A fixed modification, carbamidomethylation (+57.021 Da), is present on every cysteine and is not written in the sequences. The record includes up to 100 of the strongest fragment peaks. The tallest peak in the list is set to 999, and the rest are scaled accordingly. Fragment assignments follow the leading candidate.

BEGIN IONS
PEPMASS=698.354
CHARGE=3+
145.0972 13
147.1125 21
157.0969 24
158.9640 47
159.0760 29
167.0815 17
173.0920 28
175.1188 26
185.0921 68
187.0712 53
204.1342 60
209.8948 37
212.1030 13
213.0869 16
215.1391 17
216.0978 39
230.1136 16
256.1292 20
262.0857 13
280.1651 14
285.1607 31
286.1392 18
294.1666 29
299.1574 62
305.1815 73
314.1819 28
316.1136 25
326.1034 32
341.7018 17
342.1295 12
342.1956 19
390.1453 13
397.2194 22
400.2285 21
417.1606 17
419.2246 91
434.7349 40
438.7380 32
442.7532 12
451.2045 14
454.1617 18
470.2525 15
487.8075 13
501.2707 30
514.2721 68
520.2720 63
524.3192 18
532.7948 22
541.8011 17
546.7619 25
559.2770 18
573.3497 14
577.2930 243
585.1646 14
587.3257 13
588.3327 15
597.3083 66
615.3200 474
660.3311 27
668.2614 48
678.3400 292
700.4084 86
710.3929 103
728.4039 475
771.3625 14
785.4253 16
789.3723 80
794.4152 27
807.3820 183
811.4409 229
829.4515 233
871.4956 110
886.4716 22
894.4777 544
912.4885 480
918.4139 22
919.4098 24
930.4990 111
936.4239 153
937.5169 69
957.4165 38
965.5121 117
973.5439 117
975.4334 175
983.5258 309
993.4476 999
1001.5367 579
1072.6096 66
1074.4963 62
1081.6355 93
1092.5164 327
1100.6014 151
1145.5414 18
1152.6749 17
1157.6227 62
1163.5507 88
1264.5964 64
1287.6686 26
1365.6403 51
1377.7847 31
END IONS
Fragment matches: 147.11 = y1 +K, 204.13 = y2 +G, 305.18 = y3 +T, 419.22 = y4 +N, 520.27 = y5 +T, 577.29 = y6 +G, 678.34 = y7 +T, 807.38 = y8 +E, 936.42 = y9 +E, 993.45 = y10 +G, 1092.52 = y11 +V, 546.76 = y11²⁺, 1163.55 = y12 +A, 1264.60 = y13 +T, 1365.64 = y14 +T, 400.23 = b4, 514.27 = b5 +N, 615.32 = b6 +T, 728.40 = b7 +L, 829.45 = b8 +T, 930.50 = b9 +T, 1001.54 = b10 +A, 501.27 = b10²⁺, 1100.60 = b11 +V, 1157.62 = b12 +G, 559.28 = y6-H2O, 660.33 = y7-H2O, 789.37 = y8-H2O, 918.41 = y9-H2O, 975.43 = y10-H2O, 1074.50 = y11-H2O, 1145.54 = y12-H2O, 597.31 = b6-H2O, 299.16 = b6-H2O²⁺, 710.39 = b7-H2O, 811.44 = b8-H2O, 912.49 = b9-H2O, 983.53 = b10-H2O, 541.80 = b11-H2O²⁺, 587.33 = a6, 700.41 = a7, 973.54 = a10, 1072.61 = a11, 145.10 = internal TA-CO, 157.10 = internal GV, 159.08 = internal TG, 173.09 = internal TA, 187.07 = internal GE, 215.14 = internal TL, 216.10 = internal NT, 286.14 = internal VGE, 316.11 = internal GEE, 417.16 = internal GEET, 919.41 = y9-H2O+i
Proposed peptide: RSGVNTLTTAVGEETGTNTGK
Match confidence: 99%
Mods: none; Cleavages seen: 17 of 20; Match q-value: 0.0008; Taxon: Nitrososphaera viennensis

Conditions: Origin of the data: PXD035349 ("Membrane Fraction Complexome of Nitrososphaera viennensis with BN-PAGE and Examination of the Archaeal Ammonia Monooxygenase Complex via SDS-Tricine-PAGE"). The sample was taken from Nitrososphaera viennensis EN76. Conditions of this sample: strain: EN76; material: membrane fraction; medium: freshwater medium with ammonium chloride and pyruvate; setting: continuous bioreactor culture; extract: n-dodecyl-beta-D-maltoside solubilised membrane proteins, gel bands. The sample was digested using trypsin. Instrument used: Q Exactive HF. Note that fragments of known charge are reported as if singly charged.